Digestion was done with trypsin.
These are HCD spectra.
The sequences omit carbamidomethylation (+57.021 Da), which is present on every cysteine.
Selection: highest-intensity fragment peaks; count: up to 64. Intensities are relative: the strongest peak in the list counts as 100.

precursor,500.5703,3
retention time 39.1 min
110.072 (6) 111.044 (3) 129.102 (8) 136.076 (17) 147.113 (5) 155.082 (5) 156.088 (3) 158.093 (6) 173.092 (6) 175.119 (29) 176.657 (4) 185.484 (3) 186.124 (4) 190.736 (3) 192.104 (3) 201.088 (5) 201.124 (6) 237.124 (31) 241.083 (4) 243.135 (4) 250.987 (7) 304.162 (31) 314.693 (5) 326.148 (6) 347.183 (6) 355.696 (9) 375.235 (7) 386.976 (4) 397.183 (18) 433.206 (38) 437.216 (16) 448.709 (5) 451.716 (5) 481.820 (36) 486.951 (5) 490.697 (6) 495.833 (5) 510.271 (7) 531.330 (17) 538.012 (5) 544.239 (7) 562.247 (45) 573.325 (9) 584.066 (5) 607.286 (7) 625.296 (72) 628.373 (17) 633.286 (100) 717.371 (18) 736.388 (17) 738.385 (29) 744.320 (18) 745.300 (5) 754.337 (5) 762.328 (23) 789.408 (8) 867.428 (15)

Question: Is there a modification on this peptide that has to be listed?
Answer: Modifications to report: none.

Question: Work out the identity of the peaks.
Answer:
  175.119 y1
  304.162 y2
  433.206 y3
  562.247 y4
  633.286 y5
  762.328 y6
  326.148 b3
  397.183 b4
  510.271 b5
  625.296 b6
  738.385 b7
  867.428 b8
  158.093 y1-NH3
  544.239 y4-H2O
  744.320 y6-H2O
  745.300 y6-NH3
  607.286 b6-H2O
  173.092 int(EA-CO)
  201.088 int(EA)
  243.135 int(LE)
  437.216 int(HALD)
  110.072 imm. H

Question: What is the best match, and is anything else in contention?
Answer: STHALDLEAEEER
Estimated confidence: secure, 99%

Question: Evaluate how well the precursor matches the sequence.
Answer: Calc. m/z 500.5706, error -0.6 ppm.

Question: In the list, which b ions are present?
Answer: b3, b4, b5, b6, b7 and b8.

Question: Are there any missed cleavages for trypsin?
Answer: There are none.